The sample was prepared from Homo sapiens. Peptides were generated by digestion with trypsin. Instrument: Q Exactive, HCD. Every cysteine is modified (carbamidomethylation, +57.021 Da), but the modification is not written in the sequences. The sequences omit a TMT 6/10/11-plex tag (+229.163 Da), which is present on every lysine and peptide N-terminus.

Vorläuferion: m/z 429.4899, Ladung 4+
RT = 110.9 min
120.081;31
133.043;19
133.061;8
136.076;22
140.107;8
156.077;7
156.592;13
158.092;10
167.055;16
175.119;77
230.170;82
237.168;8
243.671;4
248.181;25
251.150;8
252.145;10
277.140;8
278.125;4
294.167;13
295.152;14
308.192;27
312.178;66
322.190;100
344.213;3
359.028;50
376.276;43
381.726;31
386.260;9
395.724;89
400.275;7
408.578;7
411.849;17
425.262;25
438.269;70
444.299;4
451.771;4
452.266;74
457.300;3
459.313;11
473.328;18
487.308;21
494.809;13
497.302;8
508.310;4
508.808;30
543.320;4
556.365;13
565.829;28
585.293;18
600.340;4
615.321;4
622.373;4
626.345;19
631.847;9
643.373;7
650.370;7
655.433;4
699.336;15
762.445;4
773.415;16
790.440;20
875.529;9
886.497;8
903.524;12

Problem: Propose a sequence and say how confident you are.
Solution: RQEFLLNCLHR
Estimated confidence: confident

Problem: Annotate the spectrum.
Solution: 120.081 (imm F), 133.043 (imm C(cam)), 156.592 (y2++), 158.092 (y1-NH3), 175.119 (y1), 230.170 (tag ion), 251.150 (int. LH), 294.167 (y2-H2O), 295.152 (y2-NH3), 312.178 (y2), 322.190 (b3++), 395.724 (b4++), 425.262 (y3), 452.266 (b5++), 497.302 (b2-NH3), 508.808 (b6++), 565.829 (b7++), 585.293 (y4), 626.345 (b3-NH3), 643.373 (b3), 699.336 (y5), 762.445 (a4), 773.415 (b4-NH3), 790.440 (b4), 875.529 (a5), 886.497 (b5-NH3), 903.524 (b5)

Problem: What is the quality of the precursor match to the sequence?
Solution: Compared with the calculated m/z (429.4898), the error amounts to +0.3 ppm.

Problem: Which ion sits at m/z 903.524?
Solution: It is b5 at m/z 903.524: the first 5 residues (RQEFL), charge 1+.